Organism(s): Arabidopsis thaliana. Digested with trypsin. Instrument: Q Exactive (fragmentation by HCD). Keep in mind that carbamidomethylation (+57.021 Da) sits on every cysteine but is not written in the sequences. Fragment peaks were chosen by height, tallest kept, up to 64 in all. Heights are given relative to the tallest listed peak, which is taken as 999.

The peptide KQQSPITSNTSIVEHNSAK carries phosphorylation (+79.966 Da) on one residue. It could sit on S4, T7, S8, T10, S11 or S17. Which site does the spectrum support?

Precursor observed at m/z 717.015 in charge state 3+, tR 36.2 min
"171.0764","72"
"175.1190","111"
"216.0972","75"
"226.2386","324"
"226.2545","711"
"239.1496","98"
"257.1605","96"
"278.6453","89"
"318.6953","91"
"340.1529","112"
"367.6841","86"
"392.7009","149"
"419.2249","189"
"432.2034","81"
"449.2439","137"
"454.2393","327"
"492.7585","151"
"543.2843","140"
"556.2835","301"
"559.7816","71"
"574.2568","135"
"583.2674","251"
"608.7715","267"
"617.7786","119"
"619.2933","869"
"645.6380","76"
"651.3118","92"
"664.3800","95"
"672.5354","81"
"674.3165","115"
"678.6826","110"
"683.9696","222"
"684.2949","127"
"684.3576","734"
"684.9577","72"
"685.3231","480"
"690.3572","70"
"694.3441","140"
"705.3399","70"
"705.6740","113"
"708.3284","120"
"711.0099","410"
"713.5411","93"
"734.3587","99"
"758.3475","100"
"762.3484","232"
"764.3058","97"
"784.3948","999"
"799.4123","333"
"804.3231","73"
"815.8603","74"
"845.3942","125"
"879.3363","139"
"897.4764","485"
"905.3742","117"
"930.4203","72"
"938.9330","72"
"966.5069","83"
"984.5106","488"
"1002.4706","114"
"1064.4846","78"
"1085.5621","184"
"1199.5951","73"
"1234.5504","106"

The modified residue is S4: KQQS[+79.9663]PITSNTSIVEHNSAK. y13++ at 694.3441, b6 at 762.3484 and y15++ at 799.4123 can be matched with the modification on S4, but not with it on T7. The ion evidence from y13++ at 694.3441, b6 at 762.3484 and y15++ at 799.4123 matches a modified S4 and not a modification on S8. There is a fit between b6 at 762.3484, y15++ at 799.4123 and y10 at 1085.5621 and S4, and none between b6 at 762.3484, y15++ at 799.4123 and y10 at 1085.5621 and T10.

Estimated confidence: 0.99
Annotation: 216.0972 int(NT) | 239.1496 b2-H2O | 257.1605 b2 | 278.6453 y5++ | 392.7009 y7++ | 419.2249 y4 | 432.2034 b7++ | 449.2439 y8++ | 454.2393 b4-H3PO4 | 492.7585 y9++ | 543.2843 y10++ | 556.2835 y5 | 574.2568 b10-H2O++ | 583.2674 b10++ | 617.7786 b11-H2O++ | 664.3800 b6-H3PO4 | 674.3165 b12-H2O++ | 684.3576 parent-H3PO4+++ | 685.3231 y6 | 694.3441 y13++ | 711.0099 parent-H2O+++ | 734.3587 a6 | 762.3484 b6 | 784.3948 y7 | 799.4123 y15++ | 845.3942 b7-H2O | 897.4764 y8 | 966.5069 b9-H3PO4 | 984.5106 y9 | 1064.4846 b9 | 1085.5621 y10 | 1199.5951 y11 | 1234.5504 b11-H2O